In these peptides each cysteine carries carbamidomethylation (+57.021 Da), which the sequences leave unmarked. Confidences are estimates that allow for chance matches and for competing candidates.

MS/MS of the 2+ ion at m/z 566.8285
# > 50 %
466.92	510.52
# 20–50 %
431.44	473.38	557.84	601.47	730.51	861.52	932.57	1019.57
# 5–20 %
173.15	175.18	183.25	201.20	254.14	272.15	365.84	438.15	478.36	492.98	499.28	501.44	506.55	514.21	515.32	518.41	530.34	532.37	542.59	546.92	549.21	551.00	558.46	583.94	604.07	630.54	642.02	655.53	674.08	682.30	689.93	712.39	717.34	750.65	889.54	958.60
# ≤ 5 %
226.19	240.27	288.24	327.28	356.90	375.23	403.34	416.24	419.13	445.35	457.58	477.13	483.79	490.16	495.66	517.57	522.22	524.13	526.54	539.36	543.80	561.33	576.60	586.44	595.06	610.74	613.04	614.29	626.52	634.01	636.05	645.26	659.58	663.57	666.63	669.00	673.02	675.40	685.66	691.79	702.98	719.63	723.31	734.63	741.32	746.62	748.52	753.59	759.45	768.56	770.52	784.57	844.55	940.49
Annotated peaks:
175.18  y1
288.24  y2
416.24  y3
473.38  y4
601.47  y5
730.51  y6
861.52  y7
431.44  y7^2+
932.57  y8
466.92  y8^2+
1019.57  y9
510.52  y9^2+
201.20  b2
272.15  b3
403.34  b4
532.37  b5
717.34  b7
958.60  b9
844.55  y7-NH3
501.44  y9-H2O^2+
183.25  b2-H2O
254.14  b3-H2O
173.15  a2
375.23  a4
557.84  precursor-H2O^2+
Best hit: LSAMEKGKLR
Match confidence: very high, 99%
Also possible: none found
Modified residues: none
Elemental formula: C48H89N15O14S
Precursor error: -0.9 ppm
Backbone bonds with an ion: 9 of 9
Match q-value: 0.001
Organism: Pogona vitticeps
Order not fixed by the main ion series: none

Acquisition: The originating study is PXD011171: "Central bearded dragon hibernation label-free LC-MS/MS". The sample material stems from Pogona vitticeps. The protein sample was treated with trypsin for digestion. The experiment used Orbitrap Fusion Lumos as its mass spectrometer. Low-resolution MS/MS; allow 0.5 m/z on fragment masses.